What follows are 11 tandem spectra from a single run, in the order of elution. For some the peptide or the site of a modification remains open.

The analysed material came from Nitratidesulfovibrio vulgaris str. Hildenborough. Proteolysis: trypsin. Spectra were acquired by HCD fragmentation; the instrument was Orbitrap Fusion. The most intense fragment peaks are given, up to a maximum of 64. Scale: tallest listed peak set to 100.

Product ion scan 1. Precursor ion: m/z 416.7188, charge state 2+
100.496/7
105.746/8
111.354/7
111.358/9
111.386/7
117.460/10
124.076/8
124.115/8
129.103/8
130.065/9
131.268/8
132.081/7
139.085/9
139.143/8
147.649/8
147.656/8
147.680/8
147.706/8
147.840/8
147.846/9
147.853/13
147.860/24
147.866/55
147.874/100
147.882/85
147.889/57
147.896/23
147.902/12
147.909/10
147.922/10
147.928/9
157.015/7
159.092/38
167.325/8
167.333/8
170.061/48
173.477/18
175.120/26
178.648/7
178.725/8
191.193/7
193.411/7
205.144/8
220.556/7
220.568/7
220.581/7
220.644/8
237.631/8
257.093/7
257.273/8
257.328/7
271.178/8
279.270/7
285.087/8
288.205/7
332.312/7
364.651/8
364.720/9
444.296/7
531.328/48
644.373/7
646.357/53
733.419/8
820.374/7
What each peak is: W immonium 159.092, y1 175.120, y2-17 271.178, y2 288.205, y4 444.296, y5 531.328, y6 646.357
Shortlist:
1. WDSGVLR, 95%
Bonds covered: 5 of 6
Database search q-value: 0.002
Measured neutral mass: 831.423 Da

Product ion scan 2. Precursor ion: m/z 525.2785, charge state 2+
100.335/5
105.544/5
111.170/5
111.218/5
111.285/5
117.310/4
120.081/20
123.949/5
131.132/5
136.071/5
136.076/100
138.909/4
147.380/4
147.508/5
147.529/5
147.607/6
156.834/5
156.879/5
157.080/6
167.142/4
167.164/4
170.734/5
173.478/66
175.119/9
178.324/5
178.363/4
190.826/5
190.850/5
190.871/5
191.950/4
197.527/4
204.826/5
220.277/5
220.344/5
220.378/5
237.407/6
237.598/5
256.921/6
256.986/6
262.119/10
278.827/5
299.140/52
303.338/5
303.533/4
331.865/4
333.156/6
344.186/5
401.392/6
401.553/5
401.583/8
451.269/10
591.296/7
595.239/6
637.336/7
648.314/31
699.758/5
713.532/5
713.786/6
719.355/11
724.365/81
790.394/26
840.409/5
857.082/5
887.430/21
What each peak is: nothing assigned
Shortlist: no reliable match
Measured neutral mass: 1048.542 Da

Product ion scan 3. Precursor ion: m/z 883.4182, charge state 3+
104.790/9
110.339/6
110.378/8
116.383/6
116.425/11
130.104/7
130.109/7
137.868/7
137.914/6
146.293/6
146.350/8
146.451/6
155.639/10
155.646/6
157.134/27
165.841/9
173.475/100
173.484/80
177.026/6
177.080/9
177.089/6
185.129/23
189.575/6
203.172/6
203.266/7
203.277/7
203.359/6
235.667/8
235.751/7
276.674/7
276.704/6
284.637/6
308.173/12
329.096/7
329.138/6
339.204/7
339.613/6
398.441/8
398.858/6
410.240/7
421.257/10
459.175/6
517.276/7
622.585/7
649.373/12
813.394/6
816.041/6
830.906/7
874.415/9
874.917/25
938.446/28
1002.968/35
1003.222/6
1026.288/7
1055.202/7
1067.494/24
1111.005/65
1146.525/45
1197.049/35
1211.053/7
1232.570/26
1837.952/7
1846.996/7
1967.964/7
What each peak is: nothing assigned
Shortlist: unidentified
Measured neutral mass: 2647.233 Da

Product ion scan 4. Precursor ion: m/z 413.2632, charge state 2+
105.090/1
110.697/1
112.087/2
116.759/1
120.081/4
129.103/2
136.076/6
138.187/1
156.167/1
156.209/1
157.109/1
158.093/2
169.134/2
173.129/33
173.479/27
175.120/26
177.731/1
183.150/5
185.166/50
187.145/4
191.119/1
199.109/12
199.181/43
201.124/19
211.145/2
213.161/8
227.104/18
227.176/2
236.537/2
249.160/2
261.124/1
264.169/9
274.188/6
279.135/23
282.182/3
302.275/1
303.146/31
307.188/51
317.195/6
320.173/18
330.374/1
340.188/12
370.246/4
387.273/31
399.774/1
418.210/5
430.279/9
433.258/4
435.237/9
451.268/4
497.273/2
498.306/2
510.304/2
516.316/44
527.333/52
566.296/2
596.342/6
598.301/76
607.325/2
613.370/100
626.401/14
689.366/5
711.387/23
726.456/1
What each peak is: R-17 immonium 112.087, y1-18 157.109, y1-17 158.093, y1 175.120, a2 185.166, b2 213.161, y2 274.188, y5^2 307.188, internal LPE 340.188, y3-17 370.246, y3 387.273, y4-18 498.306, y4 516.316, y5-17 596.342, y5 613.370, y6 726.456
Shortlist:
1. VLPELVR, 98%
Bonds covered: 6 of 6
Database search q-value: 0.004
Measured neutral mass: 824.512 Da

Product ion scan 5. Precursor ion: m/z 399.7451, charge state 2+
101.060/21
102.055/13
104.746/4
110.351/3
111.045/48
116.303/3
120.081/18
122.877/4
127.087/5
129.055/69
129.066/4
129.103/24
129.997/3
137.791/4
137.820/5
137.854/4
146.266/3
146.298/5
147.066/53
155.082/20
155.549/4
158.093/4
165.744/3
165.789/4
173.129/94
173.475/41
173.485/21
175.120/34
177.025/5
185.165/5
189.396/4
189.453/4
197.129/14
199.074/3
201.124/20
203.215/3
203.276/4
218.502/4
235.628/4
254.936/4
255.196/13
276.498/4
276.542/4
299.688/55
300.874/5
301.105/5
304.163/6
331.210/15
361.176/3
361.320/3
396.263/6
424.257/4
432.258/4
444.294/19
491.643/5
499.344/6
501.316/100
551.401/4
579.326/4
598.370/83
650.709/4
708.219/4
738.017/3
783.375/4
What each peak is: internal PG-28 127.087, internal PG 155.082, y1-17 158.093, a2 173.129, y1 175.120, b2 201.124, y6^2 299.688, y3 331.210, internal PGLGV 424.257, y4 444.294, y5 501.316, y6 598.370
Shortlist:
1. SLPGLGVR, 90%
Bonds covered: 5 of 7
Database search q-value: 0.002
Measured neutral mass: 797.476 Da

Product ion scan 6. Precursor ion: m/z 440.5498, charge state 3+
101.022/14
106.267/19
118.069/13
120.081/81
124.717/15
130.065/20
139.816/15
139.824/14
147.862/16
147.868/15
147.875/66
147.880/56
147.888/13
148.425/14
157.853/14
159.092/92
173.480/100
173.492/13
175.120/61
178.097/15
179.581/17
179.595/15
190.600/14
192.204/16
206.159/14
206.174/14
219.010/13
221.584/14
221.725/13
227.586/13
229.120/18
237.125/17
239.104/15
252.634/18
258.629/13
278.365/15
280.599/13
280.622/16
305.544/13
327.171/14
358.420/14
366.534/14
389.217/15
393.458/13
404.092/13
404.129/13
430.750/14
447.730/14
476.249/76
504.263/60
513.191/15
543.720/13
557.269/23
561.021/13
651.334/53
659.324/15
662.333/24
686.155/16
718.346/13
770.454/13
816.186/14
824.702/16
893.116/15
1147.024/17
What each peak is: W immonium 159.092, y1 175.120, y3 389.217, y4 476.249, b5 557.269, y5 662.333
Shortlist:
1. DGRVETWSVDR, 80%
Measured neutral mass: 1318.628 Da

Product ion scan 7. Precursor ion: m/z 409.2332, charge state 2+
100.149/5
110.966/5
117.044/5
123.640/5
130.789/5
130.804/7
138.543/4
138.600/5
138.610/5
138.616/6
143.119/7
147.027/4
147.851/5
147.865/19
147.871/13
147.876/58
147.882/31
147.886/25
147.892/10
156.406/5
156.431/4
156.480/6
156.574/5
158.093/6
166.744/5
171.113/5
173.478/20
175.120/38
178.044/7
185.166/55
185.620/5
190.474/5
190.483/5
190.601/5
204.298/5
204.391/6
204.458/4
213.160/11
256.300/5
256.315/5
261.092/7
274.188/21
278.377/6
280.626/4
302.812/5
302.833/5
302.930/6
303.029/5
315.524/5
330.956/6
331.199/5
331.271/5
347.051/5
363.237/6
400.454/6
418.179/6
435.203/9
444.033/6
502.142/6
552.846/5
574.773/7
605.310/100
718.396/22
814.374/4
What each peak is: y1-17 158.093, y1 175.120, a2 185.166, b2 213.160, y3-17 418.179, y3 435.203, y5 605.310, y6 718.396
Shortlist:
1. VLGIMER, 55%
Measured neutral mass: 816.452 Da

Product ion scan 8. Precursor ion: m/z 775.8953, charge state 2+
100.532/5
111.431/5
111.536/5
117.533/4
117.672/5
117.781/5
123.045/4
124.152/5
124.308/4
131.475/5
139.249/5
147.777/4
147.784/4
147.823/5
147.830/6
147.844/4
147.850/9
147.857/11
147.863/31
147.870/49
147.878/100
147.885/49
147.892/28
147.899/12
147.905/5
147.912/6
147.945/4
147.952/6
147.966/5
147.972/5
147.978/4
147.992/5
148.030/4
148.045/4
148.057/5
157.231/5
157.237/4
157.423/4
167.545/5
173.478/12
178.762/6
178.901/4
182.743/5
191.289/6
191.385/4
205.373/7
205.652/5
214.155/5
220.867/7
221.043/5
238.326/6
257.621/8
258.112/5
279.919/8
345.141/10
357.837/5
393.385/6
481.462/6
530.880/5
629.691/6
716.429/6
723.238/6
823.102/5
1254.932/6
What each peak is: nothing assigned
Shortlist: no confident match
Measured neutral mass: 1549.776 Da

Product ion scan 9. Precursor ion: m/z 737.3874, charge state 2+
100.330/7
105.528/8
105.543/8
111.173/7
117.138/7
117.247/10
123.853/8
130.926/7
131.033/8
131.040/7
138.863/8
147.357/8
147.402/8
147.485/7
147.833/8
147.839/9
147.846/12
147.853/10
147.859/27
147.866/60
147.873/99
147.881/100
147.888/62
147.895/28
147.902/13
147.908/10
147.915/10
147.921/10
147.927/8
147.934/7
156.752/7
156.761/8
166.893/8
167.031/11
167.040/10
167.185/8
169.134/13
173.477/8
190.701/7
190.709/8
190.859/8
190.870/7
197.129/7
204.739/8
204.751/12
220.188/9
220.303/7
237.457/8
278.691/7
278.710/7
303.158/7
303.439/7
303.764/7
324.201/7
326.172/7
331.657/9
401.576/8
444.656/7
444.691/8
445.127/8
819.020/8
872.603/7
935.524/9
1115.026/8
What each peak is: nothing assigned
Shortlist: unassigned
Measured neutral mass: 1472.760 Da

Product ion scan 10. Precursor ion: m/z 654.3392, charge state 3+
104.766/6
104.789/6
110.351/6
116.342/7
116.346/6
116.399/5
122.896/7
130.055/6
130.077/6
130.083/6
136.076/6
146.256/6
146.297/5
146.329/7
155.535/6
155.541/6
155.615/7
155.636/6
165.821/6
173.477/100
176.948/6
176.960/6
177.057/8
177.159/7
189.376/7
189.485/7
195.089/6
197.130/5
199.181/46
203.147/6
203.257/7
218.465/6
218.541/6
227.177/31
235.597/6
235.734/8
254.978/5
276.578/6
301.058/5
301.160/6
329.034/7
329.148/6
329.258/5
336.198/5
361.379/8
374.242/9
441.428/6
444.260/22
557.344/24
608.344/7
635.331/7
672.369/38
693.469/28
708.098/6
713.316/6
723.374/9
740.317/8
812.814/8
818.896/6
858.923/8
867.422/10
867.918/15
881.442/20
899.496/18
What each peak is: nothing assigned
Shortlist: no peptide assigned
Measured neutral mass: 1959.996 Da
Several fragments fit a peptide of similar m/z: KLGVPVVPGSEGAVDIPTAR (3+, m/z 654.71): y4 444.260, y5 557.344, y6 672.369, b7 693.469, y9 899.496

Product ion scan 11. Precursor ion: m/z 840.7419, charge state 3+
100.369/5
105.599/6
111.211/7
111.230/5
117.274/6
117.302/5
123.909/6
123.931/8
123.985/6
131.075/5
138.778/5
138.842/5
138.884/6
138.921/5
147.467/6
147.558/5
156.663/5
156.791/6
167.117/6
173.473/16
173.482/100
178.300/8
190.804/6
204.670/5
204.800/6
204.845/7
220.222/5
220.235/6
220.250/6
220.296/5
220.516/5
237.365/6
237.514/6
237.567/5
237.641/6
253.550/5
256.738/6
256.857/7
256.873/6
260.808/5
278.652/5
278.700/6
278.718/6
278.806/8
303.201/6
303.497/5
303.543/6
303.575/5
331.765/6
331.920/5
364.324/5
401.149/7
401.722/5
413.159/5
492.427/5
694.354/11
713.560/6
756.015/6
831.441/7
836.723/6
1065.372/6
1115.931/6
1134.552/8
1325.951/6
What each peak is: nothing assigned
Shortlist: none found
Measured neutral mass: 2519.204 Da